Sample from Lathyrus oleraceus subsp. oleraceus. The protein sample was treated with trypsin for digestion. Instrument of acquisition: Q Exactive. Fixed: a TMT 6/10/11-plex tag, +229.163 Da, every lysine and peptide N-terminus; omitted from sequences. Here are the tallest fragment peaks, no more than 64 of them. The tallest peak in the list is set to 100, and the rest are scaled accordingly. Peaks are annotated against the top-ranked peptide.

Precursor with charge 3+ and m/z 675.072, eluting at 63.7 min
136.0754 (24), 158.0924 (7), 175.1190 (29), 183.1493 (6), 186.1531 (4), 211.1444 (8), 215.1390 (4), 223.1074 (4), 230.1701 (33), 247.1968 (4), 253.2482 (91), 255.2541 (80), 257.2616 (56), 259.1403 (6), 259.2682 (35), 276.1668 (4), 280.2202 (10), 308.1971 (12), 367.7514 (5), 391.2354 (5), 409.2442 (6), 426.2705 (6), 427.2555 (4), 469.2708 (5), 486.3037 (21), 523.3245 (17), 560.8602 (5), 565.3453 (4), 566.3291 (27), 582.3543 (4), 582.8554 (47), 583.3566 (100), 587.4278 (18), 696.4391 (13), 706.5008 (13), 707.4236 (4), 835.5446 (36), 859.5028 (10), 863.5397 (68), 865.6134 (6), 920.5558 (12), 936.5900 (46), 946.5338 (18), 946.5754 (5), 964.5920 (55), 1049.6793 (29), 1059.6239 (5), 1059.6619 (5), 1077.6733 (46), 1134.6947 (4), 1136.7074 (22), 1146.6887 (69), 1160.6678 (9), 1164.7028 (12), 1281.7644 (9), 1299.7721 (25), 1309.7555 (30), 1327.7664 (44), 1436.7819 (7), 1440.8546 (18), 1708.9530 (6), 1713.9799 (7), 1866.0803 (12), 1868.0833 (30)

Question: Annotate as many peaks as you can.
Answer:
m/z 175.12: y1
m/z 276.17: y2
m/z 486.30: y4
m/z 583.36: y5
m/z 696.44: y6
m/z 859.50: y7
m/z 946.53: y8
m/z 1059.62: y9
m/z 1160.67: y10
m/z 1436.78: y12
m/z 587.43: b1
m/z 367.75: b2 2+
m/z 863.54: b3
m/z 964.59: b4
m/z 1077.67: b5
m/z 1164.70: b6
m/z 582.86: b6 2+
m/z 1327.77: b7
m/z 1440.85: b8
m/z 158.09: y1-NH3
m/z 259.14: y2-NH3
m/z 565.35: y5-H2O
m/z 566.33: y5-NH3
m/z 946.58: b4-H2O
m/z 1059.66: b5-H2O
m/z 1146.69: b6-H2O
m/z 1309.76: b7-H2O
m/z 706.50: a2
m/z 835.54: a3
m/z 936.59: a4
m/z 1049.68: a5
m/z 1136.71: a6
m/z 1299.77: a7
m/z 183.15: int LP-CO
m/z 211.14: int LP
m/z 215.14: int TL
m/z 308.20: int LPP
m/z 409.24: int PPLT
m/z 136.08: imm(Y)
m/z 230.17: tag ion

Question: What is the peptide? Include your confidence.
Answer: KFETLSYLPPLTR
Reliability: almost certain, 99%

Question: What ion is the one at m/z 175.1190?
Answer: m/z 175.1190 is due to y1, that is, the last residue (R), charge 1+.

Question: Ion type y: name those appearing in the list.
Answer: y1, y2, y4, y5, y6, y7, y8, y9, y10 and y12.